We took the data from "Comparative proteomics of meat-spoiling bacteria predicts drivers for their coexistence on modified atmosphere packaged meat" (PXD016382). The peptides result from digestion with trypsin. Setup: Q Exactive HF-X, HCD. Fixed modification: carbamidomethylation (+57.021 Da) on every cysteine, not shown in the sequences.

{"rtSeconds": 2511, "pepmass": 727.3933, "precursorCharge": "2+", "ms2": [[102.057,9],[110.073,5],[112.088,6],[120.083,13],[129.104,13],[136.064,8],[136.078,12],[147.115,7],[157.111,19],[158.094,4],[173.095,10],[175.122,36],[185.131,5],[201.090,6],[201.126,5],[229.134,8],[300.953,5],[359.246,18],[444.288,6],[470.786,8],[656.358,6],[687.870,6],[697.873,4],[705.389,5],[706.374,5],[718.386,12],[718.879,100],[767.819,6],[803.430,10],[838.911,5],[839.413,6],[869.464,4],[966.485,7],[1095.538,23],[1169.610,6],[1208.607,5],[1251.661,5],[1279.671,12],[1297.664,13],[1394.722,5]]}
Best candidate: RQSNVAFYEIAR (very high)
Explained intensity: 73%; Bonds covered: 8 of 11; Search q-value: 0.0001; Taxon: Brochothrix thermosphacta; Precursor neutral mass: 1452.772 Da; Residues whose order the peaks leave open: S3-V5, I10-A11
Peak assignments:
  175.122 y1
  359.246 y3
  869.464 y7
  1169.610 y10
  1297.664 y11
  656.358 b6
  803.430 b7
  966.485 b8
  1095.538 b9
  1279.671 b11
  157.111 y1-H2O
  158.094 y1-NH3
  229.134 y2-NH3
  1251.661 a11
  718.386 parent-H2O++
  718.879 parent-NH3++
  185.131 internal IA
  102.057 imm(E)
  112.088 imm(R-NH3)
  120.083 imm(F)
  136.078 imm(Y)